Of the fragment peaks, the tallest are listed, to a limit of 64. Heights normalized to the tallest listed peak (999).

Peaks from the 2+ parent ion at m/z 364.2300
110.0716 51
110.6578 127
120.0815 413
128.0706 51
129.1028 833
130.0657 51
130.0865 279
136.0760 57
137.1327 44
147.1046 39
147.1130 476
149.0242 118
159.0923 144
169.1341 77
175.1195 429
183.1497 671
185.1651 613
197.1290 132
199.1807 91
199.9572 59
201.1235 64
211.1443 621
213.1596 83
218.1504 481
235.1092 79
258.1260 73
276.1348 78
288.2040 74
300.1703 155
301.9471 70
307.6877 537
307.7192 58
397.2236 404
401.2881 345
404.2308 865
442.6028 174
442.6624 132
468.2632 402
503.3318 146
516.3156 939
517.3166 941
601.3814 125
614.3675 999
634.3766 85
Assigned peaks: 129.1028 = y1-H2O; 130.0865 = y1-NH3; 147.1130 = y1; 159.0923 = imm. W; 183.1497 = a2; 201.1235 = y2-NH3; 211.1443 = b2; 218.1504 = y2; 258.1260 = internal WA; 300.1703 = internal LW; 307.6877 = y5^2; 397.2236 = internal PLW; 404.2308 = y3; 468.2632 = internal PLWA; 517.3166 = y4; 614.3675 = y5
First choice: LPLWAK - 99%
From protein: WD repeat-containing protein 62 (WDR62, O43379)
Position in protein: 833-838
Protein's organism: Homo sapiens
Neutral mass: 726.445 Da

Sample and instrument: Biological source: Homo sapiens. Cleaved with trypsin. Fragmentation used: HCD.